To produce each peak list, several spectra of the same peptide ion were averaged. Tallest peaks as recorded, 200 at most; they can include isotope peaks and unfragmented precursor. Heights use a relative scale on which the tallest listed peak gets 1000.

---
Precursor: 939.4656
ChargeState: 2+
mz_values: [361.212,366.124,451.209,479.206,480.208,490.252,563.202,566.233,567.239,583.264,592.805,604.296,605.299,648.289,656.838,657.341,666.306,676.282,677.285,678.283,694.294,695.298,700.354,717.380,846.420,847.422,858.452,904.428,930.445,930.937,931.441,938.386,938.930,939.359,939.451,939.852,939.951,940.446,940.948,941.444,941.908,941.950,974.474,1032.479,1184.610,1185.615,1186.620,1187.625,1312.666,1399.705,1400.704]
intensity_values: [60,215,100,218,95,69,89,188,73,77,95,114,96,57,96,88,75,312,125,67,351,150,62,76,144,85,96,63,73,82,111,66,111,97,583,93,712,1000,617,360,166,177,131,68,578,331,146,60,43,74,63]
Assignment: SYDISQPLQEINESVR
Match confidence: firm
Elemental formula: C80H128N22O30; Monoisotopic mass: 1876.9167 Da; Matched intensity: 84%; Backbone bonds with an ion: 10 of 15
Assignments: 361.212: y3 +SVR, 490.252: y4 +E, 604.296: y5 +N, 717.380: y6 +I, 846.420: y7 +E, 974.474: y8 +Q, 1184.610: y10 +PL, 592.805: y10^2, 1312.666: y11 +Q, 656.838: y11^2, 1399.705: y12 +S, 700.354: y12^2, 366.124: b3 +SYD, 479.206: b4 +I, 566.233: b5 +S, 694.294: b6 +Q, 904.428: b8 +PL, 1032.479: b9 +Q, 676.282: b6-18, 451.209: a4, 666.306: a6, 930.445: precursor-18^2, 939.451: precursor^2, 480.208: b4 13C, 567.239: b5 13C, 657.341: y11^2 13C, 677.285: b6-18 13C, 678.283: b6-18 13C2, 695.298: b6 13C, 847.422: y7 13C, 930.937: precursor-18^2 13C, 931.441: precursor-18^2 13C2, 939.951: precursor^2 13C, 940.446: precursor^2 13C2, 940.948: precursor^2 13C3, 1185.615: y10 13C, 1186.620: y10 13C2, 1187.625: y10 13C3, 1400.704: y12 13C

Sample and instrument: Origin (species): Zea mays. Fragmentation = CID.